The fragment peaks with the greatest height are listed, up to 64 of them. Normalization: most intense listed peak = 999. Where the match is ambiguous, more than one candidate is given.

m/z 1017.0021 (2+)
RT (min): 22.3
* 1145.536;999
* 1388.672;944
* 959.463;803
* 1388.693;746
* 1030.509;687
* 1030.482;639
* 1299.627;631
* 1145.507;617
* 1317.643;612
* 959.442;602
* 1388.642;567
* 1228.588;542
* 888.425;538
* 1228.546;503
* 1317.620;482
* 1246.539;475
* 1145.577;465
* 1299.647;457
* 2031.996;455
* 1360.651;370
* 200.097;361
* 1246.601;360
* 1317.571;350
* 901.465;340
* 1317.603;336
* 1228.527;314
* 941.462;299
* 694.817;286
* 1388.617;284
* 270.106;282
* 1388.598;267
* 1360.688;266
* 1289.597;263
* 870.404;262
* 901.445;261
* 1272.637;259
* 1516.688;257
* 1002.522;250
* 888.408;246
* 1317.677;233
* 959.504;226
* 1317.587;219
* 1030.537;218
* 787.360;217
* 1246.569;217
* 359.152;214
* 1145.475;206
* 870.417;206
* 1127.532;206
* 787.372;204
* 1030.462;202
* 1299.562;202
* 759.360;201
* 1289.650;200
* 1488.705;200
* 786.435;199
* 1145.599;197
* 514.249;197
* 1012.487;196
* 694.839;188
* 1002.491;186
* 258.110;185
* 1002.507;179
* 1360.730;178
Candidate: EDLRSWTAADTAAQITQR
Probability: 0.99
Mass error: -3.8 ppm | Share of listed intensity explained: 42% | Observed mass: 2031.990 Da
Annotated peaks: 1145.54 = b10+, 959.46 = b8+, 1030.48 = b9+, 1299.63 = b12-H2O+, 1388.64 = b13+, 1228.59 = y12-H2O+, 888.43 = b7+, 1228.55 = b11-H2O+, 1360.65 = a13+, 1246.60 = y12+, 1317.60 = b12+, 941.46 = b8-H2O+, 694.82 = b13++, 1289.60 = a12+, 870.40 = b7-H2O+, 1516.69 = b14+, 1246.57 = b11+, 359.15 = int TAAD, 1127.53 = b10-H2O+, 787.37 = b6+, 1488.71 = a14+, 1145.60 = y11+, 514.25 = b4+, 1012.49 = b9-H2O+, 1002.49 = a9+, 258.11 = int AAD

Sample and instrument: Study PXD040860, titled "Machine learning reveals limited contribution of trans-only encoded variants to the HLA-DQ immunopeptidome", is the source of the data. The sample comes from Homo sapiens. Experimental condition: run type: fraction series; strain: IHW09060; material: HLA-homozygous B lymphoblastoid cells; medium: RPMI with 15% fetal bovine serum and sodium pyruvate; extract: HLA-DQ-bound peptides (SPVL3 antibody affinity eluate); fraction: RP-HPLC fraction 21. The analysis was done without digesting the sample with a protease. Instrument: TripleTOF 5600.